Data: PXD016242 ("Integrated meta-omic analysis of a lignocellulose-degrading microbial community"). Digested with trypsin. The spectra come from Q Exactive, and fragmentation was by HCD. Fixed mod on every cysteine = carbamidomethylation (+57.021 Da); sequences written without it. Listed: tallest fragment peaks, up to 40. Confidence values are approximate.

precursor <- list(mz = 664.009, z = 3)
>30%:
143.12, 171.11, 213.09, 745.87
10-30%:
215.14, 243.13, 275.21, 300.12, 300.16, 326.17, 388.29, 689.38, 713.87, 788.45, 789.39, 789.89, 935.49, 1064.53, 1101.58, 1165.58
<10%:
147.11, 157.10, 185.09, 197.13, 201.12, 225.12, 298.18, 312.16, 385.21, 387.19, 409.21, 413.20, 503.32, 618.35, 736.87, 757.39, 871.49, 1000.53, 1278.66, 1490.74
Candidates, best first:
  GLELSPDITQ[+0.9840]M[+15.9949]VADDLKK - confident, 99%
Mods: deamidation on Q10 and oxidation on M11; Formula: C85H144N20O32S; Share of listed intensity explained: 96%; Bonds covered: 15 of 17; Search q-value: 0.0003; Taxon: Acetivibrio thermocellus; Precursor neutral mass: 1989.005 Da
Fragment assignments: a2+ = 143.12, y1+ = 147.11, int SP-CO = 157.10, b2+ = 171.11, int SP = 185.09, int IT-H2O = 197.13, int LS = 201.12, int PD = 213.09, int IT = 215.14, int LE-H2O = 225.12, int LE = 243.13, y2+ = 275.21, int LSP = 298.18, int SPD = 300.12, b3+ = 300.16, int PDI = 326.17, y3+ = 388.29, int LSPD = 413.20, y4+ = 503.32, y5+ = 618.35, y6+ = 689.38, y13-CH4SO++ = 713.87, y13-H2O++ = 736.87, y13++ = 745.87, y14-CH4SO++ = 757.39, y7+ = 788.45, y14++ = 789.39, y14++ iso1 = 789.89, y8-CH4SO+ = 871.49, y8+ = 935.49, y9-CH4SO+ = 1000.53, y9+ = 1064.53, y10-CH4SO+ = 1101.58, y10+ = 1165.58, y11+ = 1278.66, y13+ = 1490.74